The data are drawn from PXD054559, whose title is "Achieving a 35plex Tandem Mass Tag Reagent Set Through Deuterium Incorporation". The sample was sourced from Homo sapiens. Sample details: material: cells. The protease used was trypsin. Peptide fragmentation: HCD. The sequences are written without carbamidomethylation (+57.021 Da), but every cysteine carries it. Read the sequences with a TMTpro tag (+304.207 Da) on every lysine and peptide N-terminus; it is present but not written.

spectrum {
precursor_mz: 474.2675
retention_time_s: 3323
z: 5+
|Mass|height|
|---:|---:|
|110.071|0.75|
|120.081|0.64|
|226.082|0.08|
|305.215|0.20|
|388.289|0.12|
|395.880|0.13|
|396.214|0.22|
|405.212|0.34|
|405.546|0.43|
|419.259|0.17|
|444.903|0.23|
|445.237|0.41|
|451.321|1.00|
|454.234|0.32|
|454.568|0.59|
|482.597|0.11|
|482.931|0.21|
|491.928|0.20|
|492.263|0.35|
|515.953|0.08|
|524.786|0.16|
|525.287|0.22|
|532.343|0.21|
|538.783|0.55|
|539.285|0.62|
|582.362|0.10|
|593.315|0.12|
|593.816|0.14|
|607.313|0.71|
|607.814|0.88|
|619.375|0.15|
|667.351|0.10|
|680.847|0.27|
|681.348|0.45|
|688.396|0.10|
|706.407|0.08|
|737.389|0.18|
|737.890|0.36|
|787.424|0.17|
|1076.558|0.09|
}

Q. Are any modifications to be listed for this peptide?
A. No, nothing to report.

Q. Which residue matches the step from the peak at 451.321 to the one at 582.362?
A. A gap of 131.041 fits methionine (M), residue mass 131.040.

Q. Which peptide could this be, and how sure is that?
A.
  YREWHHFLVVNMK	99%

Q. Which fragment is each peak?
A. H immonium at 110.071 | F immonium at 120.081 | cleaved tag at 305.215 | b6(3+) at 405.212 | b6(3+) isotope at 405.546 | y1 at 451.321 | b7(3+) at 454.234 | b8(3+) at 491.928 | b8(3+) isotope at 492.263 | b5(2+) at 538.783 | b5(2+) isotope at 539.285 | y2 at 582.362 | b6(2+) at 607.313 | b6(2+) isotope at 607.814 | b7(2+) at 680.847 | b8(2+) at 737.389 | b5 at 1076.558